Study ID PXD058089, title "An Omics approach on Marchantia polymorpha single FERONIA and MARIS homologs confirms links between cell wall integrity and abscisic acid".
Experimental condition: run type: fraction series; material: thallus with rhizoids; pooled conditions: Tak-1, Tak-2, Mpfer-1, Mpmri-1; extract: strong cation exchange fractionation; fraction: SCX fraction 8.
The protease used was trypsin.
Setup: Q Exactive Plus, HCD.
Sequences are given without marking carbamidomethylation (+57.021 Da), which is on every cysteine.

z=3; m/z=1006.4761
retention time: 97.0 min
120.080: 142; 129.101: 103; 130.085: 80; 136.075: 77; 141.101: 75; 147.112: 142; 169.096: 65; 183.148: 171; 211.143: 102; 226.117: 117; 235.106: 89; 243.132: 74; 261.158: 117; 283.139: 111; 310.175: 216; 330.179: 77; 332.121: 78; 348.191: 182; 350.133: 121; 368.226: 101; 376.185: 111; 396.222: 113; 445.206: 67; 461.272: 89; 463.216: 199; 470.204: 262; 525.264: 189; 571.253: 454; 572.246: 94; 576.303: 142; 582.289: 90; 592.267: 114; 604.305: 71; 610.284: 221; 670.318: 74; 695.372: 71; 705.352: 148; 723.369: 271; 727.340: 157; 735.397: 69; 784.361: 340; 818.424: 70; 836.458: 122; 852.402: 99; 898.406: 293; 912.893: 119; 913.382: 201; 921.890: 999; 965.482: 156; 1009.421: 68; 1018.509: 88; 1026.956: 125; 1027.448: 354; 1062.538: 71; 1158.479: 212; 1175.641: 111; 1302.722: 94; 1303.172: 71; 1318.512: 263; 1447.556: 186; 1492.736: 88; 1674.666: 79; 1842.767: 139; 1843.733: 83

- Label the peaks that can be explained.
  921.890 (y17 2+) | 571.253 (y4) | 1027.448 (y9) | 784.361 (y7) | 898.406 (y8) | 723.369 (b6) | 1318.512 (y11) | 470.204 (y3) | 610.284 (b5) | 310.175 (y2) | 1158.479 (y10) | 913.382 (y17-NH3 2+) | 463.216 (b4) | 525.264 (internal PAGGLE) | 1447.556 (y12) | 348.191 (a3) | 183.148 (internal PI-CO) | 727.340 (y6) | 705.352 (b6-H2O) | 147.112 (y1) | 120.080 (imm(F)) | 1842.767 (y17) | 1026.956 (y19 2+) | 836.458 (b7) | 350.133 (internal FDS) | 912.893 (y17-H2O 2+) | 226.117 (internal PAG) | 261.158 (b2) | 592.267 (b5-H2O) | 396.222 (internal PAGGL) | 283.139 (internal PAGG) | 376.185 (b3) | 129.101 (y1-H2O) | 211.143 (internal PI) | 582.289 (a5) | 235.106 (internal SF) | 461.272 (internal SFII) | 130.085 (y1-NH3) | 332.121 (internal FDS-H2O) | 136.075 (imm(Y)) | 141.101 (internal PA-CO) | 243.132 (internal IE) | 670.318 (y5) | 1062.538 (b9) | 695.372 (a6) | 445.206 (b4-H2O) | 169.096 (internal PA)

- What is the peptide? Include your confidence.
  LFDSFIIEPIPAGGLECMENGGVTCYK, near certain, 99%

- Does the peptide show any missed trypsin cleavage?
  None were missed.

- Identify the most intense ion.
  The annotation at m/z 921.890 is y17 2+, which stands for the last 17 residues (PAGGLECMENGGVTCYK), charge 2+.